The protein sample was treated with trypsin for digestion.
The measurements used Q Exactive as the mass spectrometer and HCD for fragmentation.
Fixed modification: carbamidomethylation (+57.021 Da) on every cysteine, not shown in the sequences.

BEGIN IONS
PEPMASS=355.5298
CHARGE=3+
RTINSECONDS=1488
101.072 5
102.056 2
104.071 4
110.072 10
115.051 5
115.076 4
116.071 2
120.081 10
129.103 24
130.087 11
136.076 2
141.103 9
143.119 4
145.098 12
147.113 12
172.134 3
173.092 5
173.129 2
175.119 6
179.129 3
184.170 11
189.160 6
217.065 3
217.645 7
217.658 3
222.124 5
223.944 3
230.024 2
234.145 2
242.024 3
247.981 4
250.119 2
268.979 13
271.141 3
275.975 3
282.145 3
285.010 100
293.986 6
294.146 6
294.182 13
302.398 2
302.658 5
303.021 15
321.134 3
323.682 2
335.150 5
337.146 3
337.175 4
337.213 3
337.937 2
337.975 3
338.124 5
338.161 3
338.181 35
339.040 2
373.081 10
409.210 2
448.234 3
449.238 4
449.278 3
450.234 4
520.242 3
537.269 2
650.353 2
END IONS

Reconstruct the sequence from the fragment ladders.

Precursor at m/z 355.5298 and 3+, hence neutral mass 1063.568 Da.

y ions: C-terminus first, starting mass water plus a proton (19.018):
y1 147.113: +128.095 = K
y2 294.182: +147.069 = F
y3 409.210: +115.028 = D
y4 537.269: +128.059 = Q
y5 650.353: +113.084 = L/I
Step from the last y ion to MH+: 414.22 = unidentified residues

These steps get as far as <gap 414.22>LQDFK, leaving the gaps open. Read L as L or I.

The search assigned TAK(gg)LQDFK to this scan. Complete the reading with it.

414.22 = TAK(gg) (calculated 414.223)
The peptide's calculated mass is 1063.566 Da.

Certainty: 0.99
Annotation: imm Q 101.07 | imm F 120.08 | y1-18 129.10 | y1-17 130.09 | a2 145.10 | y1 147.11 | b2 173.09 | y2 294.18 | y3 409.21 | y4-17 520.24 | y4 537.27 | y5 650.35